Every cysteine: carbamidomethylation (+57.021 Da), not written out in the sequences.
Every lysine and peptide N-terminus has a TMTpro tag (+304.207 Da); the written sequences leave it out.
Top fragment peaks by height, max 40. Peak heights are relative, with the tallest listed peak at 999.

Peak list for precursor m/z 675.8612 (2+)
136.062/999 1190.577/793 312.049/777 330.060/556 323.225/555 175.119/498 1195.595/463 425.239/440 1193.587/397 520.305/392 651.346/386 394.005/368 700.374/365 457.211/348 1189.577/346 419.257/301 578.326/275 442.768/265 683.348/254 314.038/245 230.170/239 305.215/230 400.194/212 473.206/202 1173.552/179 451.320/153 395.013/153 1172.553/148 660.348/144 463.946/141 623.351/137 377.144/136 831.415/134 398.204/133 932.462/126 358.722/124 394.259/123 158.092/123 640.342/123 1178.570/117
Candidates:
1. NTMPSVNQR | 99%
Modified residues: only the fixed ones
Chemical formula: C49[13C]7H96N16[15N]2O18S
Explained intensity: 27%
Cleavages seen: 4 of 8
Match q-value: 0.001
Peak annotations: 158.092 -> y_1-NH3; 175.119 -> y_1; 305.215 -> whole tag; 398.204 -> int PSVN; 400.194 -> y_3-NH3; 419.257 -> b_1; 520.305 -> b_2; 623.351 -> a_3; 651.346 -> b_3; 683.348 -> y_6-NH3; 700.374 -> y_6; 831.415 -> y_7; 932.462 -> y_8

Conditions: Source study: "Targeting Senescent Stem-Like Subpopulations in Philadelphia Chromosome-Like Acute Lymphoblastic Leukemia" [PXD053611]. Sample source (organism): Mus musculus. Conditions of this sample: run type: fraction series; material: leukemia cells from xenograft; health: CRLF2-rearranged Ph-like B-cell acute lymphoblastic leukemia; treatment: ruxolitinib in vivo; extract: TiO2 phosphopeptide enrichment; mixed channels: ruxolitinib 0, 3, 7, 28, 56 days in two xenograft models; fraction: 17. Proteins were proteolysed with trypsin. The fragmentation method was HCD, and the measurements were made on Q Exactive HF.